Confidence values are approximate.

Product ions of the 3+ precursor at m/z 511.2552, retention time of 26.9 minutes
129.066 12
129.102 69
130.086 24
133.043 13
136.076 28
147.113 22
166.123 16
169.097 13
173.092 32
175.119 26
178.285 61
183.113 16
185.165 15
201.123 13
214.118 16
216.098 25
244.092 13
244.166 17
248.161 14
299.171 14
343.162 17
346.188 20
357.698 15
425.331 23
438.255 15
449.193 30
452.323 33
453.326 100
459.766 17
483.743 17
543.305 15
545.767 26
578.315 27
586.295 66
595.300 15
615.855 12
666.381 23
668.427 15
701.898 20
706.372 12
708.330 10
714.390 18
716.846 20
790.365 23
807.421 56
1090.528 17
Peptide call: VNEVNFDKPENAR (confidence 0.99)
Modifications: none
Molecular formula: C65H102N20O23
Precursor error: +0.7 ppm
Explained intensity: 22%
Backbone bonds with an ion: 7 of 12
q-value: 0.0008
Source protein: Transcription termination factor Rho (rho, P0AG32)
Protein positions: 116-128
Taxon: Escherichia coli
Measured neutral mass: 1530.744 Da
Order taken from the database: N5-D7, P9-A12
Assignments: 175.12 [y1], 214.12 [b2], 343.16 [b3], 357.70 [y6++], 545.77 [y9++], 586.30 [y5], 595.30 [y10++], 708.33 [y12-NH3++], 714.39 [y6], 716.85 [y12++], 1090.53 [y9]

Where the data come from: The sample analysed here came from Escherichia coli. The study develops and validates false-discovery-rate estimation for protein-protein interactions identified by crosslinking mass spectrometry in E. coli. In this dataset, complexes affinity-purified from E. coli K12 strains with endogenously SPA-tagged RpoB, NusG or YacL were crosslinked with the photoactivatable crosslinker sulfo-SDA. Crosslinked peptides were separated by size exclusion and acquired per fraction in duplicate injections to map the binding site of YacL on RNA polymerase. Peptides were generated by digestion with trypsin. Note that the instrument was Orbitrap Fusion Lumos.